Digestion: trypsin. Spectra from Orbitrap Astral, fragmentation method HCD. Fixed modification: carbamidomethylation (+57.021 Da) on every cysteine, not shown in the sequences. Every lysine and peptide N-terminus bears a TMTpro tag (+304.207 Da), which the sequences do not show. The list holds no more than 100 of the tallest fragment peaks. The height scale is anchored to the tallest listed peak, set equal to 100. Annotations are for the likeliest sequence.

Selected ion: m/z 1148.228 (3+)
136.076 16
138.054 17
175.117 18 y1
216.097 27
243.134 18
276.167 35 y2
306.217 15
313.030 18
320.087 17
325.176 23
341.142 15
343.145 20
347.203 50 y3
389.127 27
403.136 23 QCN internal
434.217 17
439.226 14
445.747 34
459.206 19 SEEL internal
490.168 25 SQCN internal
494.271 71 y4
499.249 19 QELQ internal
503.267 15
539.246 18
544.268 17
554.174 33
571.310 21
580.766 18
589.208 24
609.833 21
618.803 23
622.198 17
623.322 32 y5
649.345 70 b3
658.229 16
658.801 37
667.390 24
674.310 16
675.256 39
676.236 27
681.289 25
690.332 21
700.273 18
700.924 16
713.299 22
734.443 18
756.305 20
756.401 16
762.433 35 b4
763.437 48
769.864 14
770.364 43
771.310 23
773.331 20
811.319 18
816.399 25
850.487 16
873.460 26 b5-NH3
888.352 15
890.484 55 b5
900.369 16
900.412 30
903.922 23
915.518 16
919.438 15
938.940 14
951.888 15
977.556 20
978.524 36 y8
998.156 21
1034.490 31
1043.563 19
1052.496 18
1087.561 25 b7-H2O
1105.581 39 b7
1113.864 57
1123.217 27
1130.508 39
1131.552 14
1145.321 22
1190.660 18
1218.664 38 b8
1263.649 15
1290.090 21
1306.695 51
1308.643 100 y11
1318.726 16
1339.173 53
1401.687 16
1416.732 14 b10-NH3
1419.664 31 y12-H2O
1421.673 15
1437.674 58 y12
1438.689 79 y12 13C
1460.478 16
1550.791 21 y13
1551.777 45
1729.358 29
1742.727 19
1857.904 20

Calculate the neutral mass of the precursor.
With 1.00728 as the proton mass, (m/z − 1.00728) × 3 = 3441.662 Da.

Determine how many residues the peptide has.
The peptide is 27 residues long.

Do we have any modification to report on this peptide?
No modifications to list.

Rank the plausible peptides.
SQELQSQISQCNNALENSEELLEFATR - 0.99

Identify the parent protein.
FSD1-like protein (FSD1L, Q9BXM9), residues 109 to 135.